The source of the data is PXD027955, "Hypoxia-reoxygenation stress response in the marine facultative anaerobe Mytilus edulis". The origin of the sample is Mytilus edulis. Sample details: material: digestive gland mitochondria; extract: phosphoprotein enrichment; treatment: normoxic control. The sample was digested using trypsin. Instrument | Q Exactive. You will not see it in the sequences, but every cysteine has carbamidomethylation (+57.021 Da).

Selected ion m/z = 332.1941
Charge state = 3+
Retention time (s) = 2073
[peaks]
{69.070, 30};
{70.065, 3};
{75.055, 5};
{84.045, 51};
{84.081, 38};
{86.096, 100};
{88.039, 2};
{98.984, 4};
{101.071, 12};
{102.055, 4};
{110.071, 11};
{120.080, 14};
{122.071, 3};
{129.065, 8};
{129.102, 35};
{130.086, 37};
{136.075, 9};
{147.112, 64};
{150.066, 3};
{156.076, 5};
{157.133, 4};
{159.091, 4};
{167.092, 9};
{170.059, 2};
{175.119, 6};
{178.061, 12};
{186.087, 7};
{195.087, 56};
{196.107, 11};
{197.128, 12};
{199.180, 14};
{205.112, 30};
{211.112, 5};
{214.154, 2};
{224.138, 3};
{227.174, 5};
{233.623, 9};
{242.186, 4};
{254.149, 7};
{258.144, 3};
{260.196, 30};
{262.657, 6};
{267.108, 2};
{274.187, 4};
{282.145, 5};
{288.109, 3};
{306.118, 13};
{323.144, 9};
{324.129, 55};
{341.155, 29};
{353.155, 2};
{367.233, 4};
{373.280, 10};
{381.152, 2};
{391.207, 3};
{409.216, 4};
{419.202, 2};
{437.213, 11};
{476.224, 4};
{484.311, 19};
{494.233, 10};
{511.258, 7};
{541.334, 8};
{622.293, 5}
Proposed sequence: GHEIGQIIK
Assignment confidence: almost certain, 99%
Chemical formula: C44H75N13O13; Calculated monoisotopic mass: 993.5607 Da; Precursor error: -0.3 ppm; Intensity explained: 70%; Cleavages seen: 7 of 8; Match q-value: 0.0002; Species: Mytilus edulis; Observed mass: 993.560 Da
Peaks accounted for: 147.112 -> y1; 260.196 -> y2; 373.280 -> y3; 195.087 -> b2; 324.129 -> b3; 437.213 -> b4; 494.233 -> b5; 622.293 -> b6; 129.102 -> y1-H2O; 130.086 -> y1-NH3; 242.186 -> y2-H2O; 484.311 -> y4-NH3; 541.334 -> y5-NH3; 306.118 -> b3-H2O; 419.202 -> b4-H2O; 476.224 -> b5-H2O; 167.092 -> a2; 409.216 -> a4; 186.087 -> GQ internal; 199.180 -> II-CO internal; 227.174 -> II internal; 267.108 -> HE internal; 84.045 -> Imm-E-H2O; 84.081 -> Imm-K-NH3; 86.096 -> Imm-L/I; 101.071 -> Imm-Q; 102.055 -> Imm-E; 110.071 -> Imm-H